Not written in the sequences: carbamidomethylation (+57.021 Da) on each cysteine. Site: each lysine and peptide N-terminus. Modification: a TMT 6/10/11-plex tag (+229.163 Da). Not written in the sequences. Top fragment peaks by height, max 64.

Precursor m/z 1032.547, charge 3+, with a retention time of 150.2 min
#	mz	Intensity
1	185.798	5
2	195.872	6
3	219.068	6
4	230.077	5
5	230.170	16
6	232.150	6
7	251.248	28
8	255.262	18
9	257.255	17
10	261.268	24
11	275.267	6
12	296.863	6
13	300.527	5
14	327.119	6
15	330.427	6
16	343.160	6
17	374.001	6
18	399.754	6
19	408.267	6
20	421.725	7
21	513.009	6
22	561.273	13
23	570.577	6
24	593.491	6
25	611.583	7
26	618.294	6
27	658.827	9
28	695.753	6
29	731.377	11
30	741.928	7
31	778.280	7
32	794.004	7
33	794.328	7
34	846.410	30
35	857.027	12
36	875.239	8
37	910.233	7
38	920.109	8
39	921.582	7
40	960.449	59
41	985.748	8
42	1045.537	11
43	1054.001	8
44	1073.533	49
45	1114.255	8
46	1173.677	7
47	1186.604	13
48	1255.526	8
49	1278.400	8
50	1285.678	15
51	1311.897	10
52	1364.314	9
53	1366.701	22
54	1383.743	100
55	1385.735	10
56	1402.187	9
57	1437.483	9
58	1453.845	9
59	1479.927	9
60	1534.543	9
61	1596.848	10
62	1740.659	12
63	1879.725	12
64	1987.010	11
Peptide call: ESDGIDNIIVVDNVPEVGPDRQEK
Chance of being right: 90%
Monoisotopic mass: 3094.6188 Da | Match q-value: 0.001 | Protein match: Eukaryotic translation initiation factor 3 subunit B (MGAL_10B008945, A0A8B6GEQ8) | Precursor neutral mass: 3094.619 Da
Peak identities: 230.08 int(DN), 230.17 whole tag, 343.16 int(IDN), 561.27 b3, 618.29 b4, 731.38 b5, 846.41 b6, 960.45 b7, 1045.54 a8, 1073.53 b8, 1285.68 b10, 1383.74 y10, 1596.85 y12

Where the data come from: The sample was sourced from Mytilus galloprovincialis. Sample conditions: run type: fraction series; material: gills; mixed conditions: control, solvent control (acetone) and TDCPP 10 µg/L at 7 and 28 days; extract: high pH reversed-phase peptide fraction; fraction: fraction 2. The protease used was trypsin. Spectra were acquired on LTQ Orbitrap Elite.